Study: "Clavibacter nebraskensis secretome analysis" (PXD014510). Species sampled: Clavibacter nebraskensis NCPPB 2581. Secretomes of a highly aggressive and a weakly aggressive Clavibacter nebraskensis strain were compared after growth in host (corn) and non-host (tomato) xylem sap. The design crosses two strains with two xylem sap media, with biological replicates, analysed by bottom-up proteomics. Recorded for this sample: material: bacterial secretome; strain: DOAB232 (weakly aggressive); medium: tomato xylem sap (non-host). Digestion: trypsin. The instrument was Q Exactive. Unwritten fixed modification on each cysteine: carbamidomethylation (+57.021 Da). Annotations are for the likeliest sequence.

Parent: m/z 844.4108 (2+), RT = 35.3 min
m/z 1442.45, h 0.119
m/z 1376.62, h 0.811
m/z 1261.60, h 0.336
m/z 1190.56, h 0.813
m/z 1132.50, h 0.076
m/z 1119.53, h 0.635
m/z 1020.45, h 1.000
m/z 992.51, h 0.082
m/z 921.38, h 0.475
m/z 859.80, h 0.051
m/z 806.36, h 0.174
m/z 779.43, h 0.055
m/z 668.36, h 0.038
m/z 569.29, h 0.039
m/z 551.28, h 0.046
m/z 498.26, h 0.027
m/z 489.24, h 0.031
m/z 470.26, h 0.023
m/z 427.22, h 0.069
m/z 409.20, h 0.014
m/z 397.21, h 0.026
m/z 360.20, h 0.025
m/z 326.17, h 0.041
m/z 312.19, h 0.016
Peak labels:
ion	m/z
y3 +QGR	360.20
y4 +E	489.24
y7 +TTD	806.36
y8 +D	921.38
y9 +V	1020.45
y10 +V	1119.53
y11 +A	1190.56
y12 +A	1261.60
y13 +D	1376.62
b3 +TPI	312.19
b4 +D	427.22
b5 +A	498.26
b6 +A	569.29
b7 +V	668.36
b4-H2O	409.20
b6-H2O	551.28
a5	470.26
internal PID	326.17
internal PIDA	397.21
ID: TPIDAAVVDTTDEQGR
ID confidence: 99%
Calculated monoisotopic mass: 1686.8061 Da
Precursor mass error: +0.6 ppm
Share of listed intensity explained: 92%
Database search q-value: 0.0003
Protein's organism: Clavibacter nebraskensis
Neutral mass: 1686.807 Da
Order taken from the database: T1-I3, T10-D12, Q14-R16